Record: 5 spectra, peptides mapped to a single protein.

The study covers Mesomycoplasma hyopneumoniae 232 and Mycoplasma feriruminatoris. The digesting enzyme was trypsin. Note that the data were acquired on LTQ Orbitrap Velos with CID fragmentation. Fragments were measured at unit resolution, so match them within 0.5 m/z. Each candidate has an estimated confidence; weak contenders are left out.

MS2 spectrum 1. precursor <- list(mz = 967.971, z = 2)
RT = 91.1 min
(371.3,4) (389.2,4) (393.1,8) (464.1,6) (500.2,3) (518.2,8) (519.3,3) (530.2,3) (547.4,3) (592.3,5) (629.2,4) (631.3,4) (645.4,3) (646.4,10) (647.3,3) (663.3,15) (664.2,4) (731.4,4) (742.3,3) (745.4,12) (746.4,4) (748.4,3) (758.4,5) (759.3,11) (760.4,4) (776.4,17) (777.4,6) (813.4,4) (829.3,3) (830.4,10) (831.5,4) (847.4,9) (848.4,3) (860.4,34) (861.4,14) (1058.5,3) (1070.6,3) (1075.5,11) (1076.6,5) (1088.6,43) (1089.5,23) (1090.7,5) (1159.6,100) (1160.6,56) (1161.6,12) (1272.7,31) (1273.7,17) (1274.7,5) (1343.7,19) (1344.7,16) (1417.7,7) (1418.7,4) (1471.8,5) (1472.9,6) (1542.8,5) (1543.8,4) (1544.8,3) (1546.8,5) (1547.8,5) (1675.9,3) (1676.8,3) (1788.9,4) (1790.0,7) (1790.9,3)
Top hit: NDYAQAIAEVDNIEEIK 99%
Ion assignments:
ion	m/z
y3 +EIK	389.2
y4 +E	518.2
y5 +I	631.3
y6 +N	745.4
y7 +D	860.4
y9 +EV	1088.6
y10 +A	1159.6
y11 +I	1272.7
y12 +A	1343.7
y13 +Q	1471.8
y14 +A	1542.8
b3 +NDY	393.1
b4 +A	464.1
b5 +Q	592.3
b6 +A	663.3
b7 +I	776.4
b8 +A	847.4
b10 +EV	1075.5
b13 +DNI	1417.7
b14 +E	1546.8
b16 +EI	1788.9
y3-H2O	371.3
y4-H2O	500.2
y9-H2O	1070.6
b6-H2O	645.4
b6-NH3	646.4
b7-H2O	758.4
b7-NH3	759.3
b8-H2O	829.3
b8-NH3	830.4
b10-NH3	1058.5
a7	748.4
y4 isotope	519.3
b6-NH3 isotope	647.3
b6 isotope	664.2
y6 isotope	746.4
b7-NH3 isotope	760.4
b7 isotope	777.4
b8-NH3 isotope	831.5
b8 isotope	848.4
y7 isotope	861.4
b10 isotope	1076.6
y9 isotope	1089.5
y10 isotope	1160.6
y11 isotope	1273.7
y12 isotope	1344.7
b13 isotope	1418.7
y13 isotope	1472.9
y14 isotope	1543.8
b14 isotope	1547.8

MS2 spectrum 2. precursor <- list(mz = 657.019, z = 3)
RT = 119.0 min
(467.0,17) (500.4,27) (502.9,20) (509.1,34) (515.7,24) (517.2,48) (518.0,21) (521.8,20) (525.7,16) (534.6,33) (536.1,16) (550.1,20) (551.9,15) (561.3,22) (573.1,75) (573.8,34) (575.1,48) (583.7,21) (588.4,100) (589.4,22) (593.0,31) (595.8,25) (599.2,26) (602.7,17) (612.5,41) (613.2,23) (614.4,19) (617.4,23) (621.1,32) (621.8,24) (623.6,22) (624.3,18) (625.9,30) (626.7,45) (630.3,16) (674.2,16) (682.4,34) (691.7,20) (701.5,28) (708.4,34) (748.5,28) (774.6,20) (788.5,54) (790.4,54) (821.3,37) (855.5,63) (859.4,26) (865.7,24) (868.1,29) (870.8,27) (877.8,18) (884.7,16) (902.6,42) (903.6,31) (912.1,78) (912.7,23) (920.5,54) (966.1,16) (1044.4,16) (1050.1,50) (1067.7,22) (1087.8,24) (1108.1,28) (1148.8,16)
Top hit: FSPFQTLVFNSLAQEIK 99%
Ion assignments:
ion	m/z
y4	517.2
y5 +A	588.4
y6 +L	701.5
y7 +S	788.5
y8 +N	902.6
y10 2+ +VF	575.1
y15 2+	868.1
b6	708.4
b7 +L	821.3
b8 +V	920.5
b9 2+ +F	534.6
b15 2+	855.5
b11-H2O 2+	625.9
y4 isotope	518.0
y5 isotope	589.4
y8 isotope	903.6

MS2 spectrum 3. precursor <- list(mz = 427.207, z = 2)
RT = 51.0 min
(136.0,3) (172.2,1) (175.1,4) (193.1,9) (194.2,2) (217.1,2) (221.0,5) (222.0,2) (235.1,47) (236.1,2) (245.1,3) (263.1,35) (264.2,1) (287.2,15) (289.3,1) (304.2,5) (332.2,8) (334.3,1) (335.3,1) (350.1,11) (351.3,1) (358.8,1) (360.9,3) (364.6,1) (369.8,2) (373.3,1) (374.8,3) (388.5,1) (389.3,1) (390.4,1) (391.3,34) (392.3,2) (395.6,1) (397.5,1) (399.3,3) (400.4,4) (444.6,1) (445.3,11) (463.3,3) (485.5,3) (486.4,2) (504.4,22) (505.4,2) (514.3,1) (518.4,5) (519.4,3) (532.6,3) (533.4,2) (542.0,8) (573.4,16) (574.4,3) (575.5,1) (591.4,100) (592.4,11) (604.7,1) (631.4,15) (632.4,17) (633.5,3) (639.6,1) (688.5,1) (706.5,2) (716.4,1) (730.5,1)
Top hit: DFSLSER 99%
Ion assignments:
ion	m/z
y1 +R	175.1
y2 +E	304.2
y3 +S	391.3
y4 +L	504.4
y5 +S	591.4
y6 2+ +F	369.8
b2 +DF	263.1
b3 +S	350.1
b4 +L	463.3
y5-H2O	573.4
b2-H2O	245.1
b3-H2O	332.2
b4-H2O	445.3
a2	235.1
y2-NH3 or y5-H2O 2+	287.2
b3 isotope	351.3
y3 isotope	392.3
y4 isotope	505.4
y5 isotope	592.4

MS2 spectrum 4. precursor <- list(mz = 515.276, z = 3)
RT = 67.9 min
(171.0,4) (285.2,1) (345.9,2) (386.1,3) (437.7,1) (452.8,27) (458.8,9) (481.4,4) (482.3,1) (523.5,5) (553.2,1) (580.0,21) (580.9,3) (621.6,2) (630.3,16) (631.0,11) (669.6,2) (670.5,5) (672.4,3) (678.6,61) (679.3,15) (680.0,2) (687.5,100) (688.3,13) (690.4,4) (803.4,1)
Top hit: GLNTIEIIHEYNK 99%
Ion assignments:
ion	m/z
y6	803.4
y8 2+ +EI	523.5
y9 2+ +I	580.0
y10 2+ +T	630.3
y11 2+ +N	687.5
b2 +GL	171.0
b4 +NT	386.1
y5-H2O	672.4
y11-H2O 2+	678.6
y11-H2O 3+	452.8
b5-H2O	481.4
y7 2+ or y11 3+	458.8
b5-H2O isotope	482.3

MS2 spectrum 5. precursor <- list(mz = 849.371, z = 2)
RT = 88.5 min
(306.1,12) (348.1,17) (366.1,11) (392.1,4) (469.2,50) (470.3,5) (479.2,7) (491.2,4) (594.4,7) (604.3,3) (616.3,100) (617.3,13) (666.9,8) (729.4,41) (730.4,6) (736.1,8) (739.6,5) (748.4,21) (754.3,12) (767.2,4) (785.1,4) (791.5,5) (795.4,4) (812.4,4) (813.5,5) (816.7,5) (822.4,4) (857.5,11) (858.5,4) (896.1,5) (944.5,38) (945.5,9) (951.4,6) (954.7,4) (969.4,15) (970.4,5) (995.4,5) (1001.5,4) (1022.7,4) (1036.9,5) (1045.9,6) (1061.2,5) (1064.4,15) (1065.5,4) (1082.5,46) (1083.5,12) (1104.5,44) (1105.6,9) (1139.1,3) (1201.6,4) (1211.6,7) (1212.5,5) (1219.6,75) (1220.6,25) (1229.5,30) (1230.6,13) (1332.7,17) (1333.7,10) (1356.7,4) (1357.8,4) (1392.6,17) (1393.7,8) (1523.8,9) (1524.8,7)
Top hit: DSYLDC[Carbamidomethyl]SQIFYMR 99%
Ion assignments:
ion	m/z
y2 +MR	306.1
y3 +Y	469.2
y4 +F	616.3
y5 +I	729.4
y6 +Q	857.5
y7 +S	944.5
y8 +C[Carbamidomethyl]	1104.5
y9 +D	1219.6
y10 +L	1332.7
y10 2+	666.9
y11 2+ +Y	748.4
b3 +DSY	366.1
b4 +L	479.2
b5 +D	594.4
b6 +C[Carbamidomethyl]	754.3
b8 +SQ	969.4
b9 +I	1082.5
b10 +F	1229.5
b11 +Y	1392.6
b12 +M	1523.8
b3-H2O	348.1
b6-H2O	736.1
b8-H2O	951.4
b9-H2O	1064.4
b10-H2O	1211.6
y3 isotope	470.3
y4 isotope	617.3
y5 isotope	730.4
y6 isotope	858.5
y7 isotope	945.5
b8 isotope	970.4
b9 isotope	1083.5
y8 isotope	1105.6
y9 isotope	1220.6
b10 isotope	1230.6
y10 isotope	1333.7
b11 isotope	1393.7
b12 isotope	1524.8

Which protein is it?
Uncharacterized protein (mhp313, Q600Z0, Mesomycoplasma hyopneumoniae).

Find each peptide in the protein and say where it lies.
FSPFQTLVFNSLAQEIK (18-34), DSYLDCSQIFYMR (87-99), NDYAQAIAEVDNIEEIK (172-188), GLNTIEIIHEYNK (242-254), DFSLSER (283-289).

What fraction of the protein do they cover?
The peptides include 67 of the 360 residues of the protein (19%).